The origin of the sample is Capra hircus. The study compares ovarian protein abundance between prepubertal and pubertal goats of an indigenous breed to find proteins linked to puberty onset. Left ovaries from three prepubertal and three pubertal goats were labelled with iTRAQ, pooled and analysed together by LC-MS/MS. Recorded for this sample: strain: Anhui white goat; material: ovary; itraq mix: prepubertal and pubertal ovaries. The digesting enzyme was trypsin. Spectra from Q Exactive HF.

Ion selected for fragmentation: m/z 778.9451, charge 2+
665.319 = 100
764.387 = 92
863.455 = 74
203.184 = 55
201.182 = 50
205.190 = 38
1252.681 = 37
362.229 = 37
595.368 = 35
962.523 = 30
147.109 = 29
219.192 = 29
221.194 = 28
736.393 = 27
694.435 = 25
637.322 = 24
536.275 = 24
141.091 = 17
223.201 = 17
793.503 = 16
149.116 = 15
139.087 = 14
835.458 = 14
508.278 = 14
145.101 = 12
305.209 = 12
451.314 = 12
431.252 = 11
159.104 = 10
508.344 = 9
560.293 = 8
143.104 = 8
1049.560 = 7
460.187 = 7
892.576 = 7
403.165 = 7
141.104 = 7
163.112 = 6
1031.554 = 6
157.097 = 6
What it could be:
- [+304.2054]-GC[+71.0371]EVVVSGK[+304.2054] - 0.90
PTMs: an iTRAQ 8-plex tag on the N-terminus, propionamide on C2 and an iTRAQ 8-plex tag on K9
Molecular formula: C53[13C]14H117N17[15N]2O20S
Calculated monoisotopic mass: 1555.8853 Da
Explained intensity: 57%
Protein's organism: Capra hircus
Peaks accounted for: 451.314: y1+, 595.368: y3+, 694.435: y4+, 793.503: y5+, 892.576: y6+, 362.229: b1+, 536.275: b2+, 665.319: b3+, 764.387: b4+, 863.455: b5+, 962.523: b6+, 1049.560: b7+, 508.278: a2+, 637.322: a3+, 736.393: a4+, 835.458: a5+, 403.165: internal C[+71.0371]EV, 305.209: whole tag